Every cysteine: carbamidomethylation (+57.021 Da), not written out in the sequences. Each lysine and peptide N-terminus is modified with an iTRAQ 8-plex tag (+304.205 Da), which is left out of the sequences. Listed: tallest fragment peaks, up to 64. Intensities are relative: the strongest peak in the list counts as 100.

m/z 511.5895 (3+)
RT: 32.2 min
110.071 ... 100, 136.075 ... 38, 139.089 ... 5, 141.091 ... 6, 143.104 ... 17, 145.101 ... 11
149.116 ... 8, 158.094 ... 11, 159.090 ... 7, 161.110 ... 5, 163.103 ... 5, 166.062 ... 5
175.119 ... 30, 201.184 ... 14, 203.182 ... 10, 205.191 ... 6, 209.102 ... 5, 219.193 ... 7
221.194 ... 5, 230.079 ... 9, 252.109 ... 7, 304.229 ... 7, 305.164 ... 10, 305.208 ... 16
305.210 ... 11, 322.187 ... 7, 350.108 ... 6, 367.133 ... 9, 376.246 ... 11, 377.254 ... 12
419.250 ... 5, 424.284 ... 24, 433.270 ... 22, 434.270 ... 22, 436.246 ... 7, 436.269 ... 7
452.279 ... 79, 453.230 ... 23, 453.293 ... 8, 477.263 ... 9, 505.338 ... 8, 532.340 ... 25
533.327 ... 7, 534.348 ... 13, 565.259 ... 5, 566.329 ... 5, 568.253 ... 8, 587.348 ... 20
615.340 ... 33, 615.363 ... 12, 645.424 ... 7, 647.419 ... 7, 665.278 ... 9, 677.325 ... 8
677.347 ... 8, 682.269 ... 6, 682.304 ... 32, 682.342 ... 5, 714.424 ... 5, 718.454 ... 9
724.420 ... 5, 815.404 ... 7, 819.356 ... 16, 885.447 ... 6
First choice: FYVHNDMFR
Confidence: 99%
Molecular formula: C64[13C]7H101N18[15N]O17S
Theoretical neutral mass: 1531.7549 Da
Precursor mass error: -5.3 ppm
Intensity explained: 55%
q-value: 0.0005
From protein: G3BP stress granule assembly factor 2 (G3BP2, A0ABI7XB95)
Protein positions: 124-132
Protein's organism: Felis catus
Observed mass: 1531.747 Da
Stretches of unproven order: none
Fragment assignments: 110.071 -> imm H; 136.075 -> imm Y; 158.094 -> y1-NH3; 175.119 -> y1; 230.079 -> ND internal; 252.109 -> HN internal; 305.164 -> y2-NH3; 305.210 -> intact tag; 322.187 -> y2; 367.133 -> HND internal; 424.284 -> a1; 452.279 -> b1; 453.230 -> y3; 568.253 -> y4; 587.348 -> a2; 615.340 -> b2; 665.278 -> y5-NH3; 682.304 -> y5; 714.424 -> b3; 819.356 -> y6

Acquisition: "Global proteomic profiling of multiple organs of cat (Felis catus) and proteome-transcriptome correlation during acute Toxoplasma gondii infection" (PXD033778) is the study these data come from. Sample: Felis catus. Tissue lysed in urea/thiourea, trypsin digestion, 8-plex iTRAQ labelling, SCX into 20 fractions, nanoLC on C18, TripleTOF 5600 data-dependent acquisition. The sample: time: 7 days post-infection. Peptides were generated by digestion with trypsin. Spectrometer: TripleTOF 5600.